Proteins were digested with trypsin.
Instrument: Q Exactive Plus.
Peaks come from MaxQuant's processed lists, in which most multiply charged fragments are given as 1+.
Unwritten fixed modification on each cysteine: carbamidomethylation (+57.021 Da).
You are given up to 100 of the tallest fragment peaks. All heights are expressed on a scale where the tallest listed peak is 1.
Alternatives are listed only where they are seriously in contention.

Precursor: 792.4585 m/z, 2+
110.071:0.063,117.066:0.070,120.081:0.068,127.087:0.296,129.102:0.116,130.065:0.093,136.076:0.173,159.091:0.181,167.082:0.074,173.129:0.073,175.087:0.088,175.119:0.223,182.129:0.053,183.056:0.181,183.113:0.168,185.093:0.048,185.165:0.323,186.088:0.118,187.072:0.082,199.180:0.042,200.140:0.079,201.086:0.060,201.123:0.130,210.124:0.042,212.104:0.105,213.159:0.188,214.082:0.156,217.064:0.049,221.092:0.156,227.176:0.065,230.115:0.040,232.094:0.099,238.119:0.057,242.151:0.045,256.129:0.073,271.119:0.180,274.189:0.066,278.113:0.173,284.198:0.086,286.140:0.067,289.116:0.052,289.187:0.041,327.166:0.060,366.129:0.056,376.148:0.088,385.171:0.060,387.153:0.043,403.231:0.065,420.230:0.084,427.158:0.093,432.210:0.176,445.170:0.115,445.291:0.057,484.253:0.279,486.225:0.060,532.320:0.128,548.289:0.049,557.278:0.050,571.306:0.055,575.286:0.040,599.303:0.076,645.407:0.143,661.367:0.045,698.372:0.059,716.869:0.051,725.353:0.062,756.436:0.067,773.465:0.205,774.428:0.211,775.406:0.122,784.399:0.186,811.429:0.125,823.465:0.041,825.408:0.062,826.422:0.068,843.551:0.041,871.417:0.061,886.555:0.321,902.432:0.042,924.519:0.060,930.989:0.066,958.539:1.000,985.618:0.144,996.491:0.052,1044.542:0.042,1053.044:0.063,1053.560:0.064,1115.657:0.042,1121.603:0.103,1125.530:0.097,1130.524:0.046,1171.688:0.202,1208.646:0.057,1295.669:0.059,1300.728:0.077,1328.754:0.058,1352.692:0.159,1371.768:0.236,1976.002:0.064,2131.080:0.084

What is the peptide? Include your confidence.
{"VIAEGEVLQLSK[Carbamyl]VR": "high, 90%"}

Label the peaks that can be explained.
175.119 = y_1, 185.165 = a_2, 213.159 = b_2, 274.189 = y_2, 284.198 = b_3, 286.140 = internal-GEV, 387.153 = internal-AEGE, 445.291 = y_3, 532.320 = y_4, 599.303 = b_6, 645.407 = y_5, 698.372 = b_7, 756.436 = y_6-NH3, 773.465 = y_6, 886.555 = y_7, 985.618 = y_8, 1121.603 = b_11-H2O, 1171.688 = y_10, 1300.728 = y_11, 1371.768 = y_12

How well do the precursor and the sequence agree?
The error is -1.1 ppm, given a calculated m/z of 792.4594.

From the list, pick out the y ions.
y1, y2, y3, y4, y5, y6, y7, y8, y10, y11 and y12.

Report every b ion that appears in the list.
b2, b3, b6 and b7.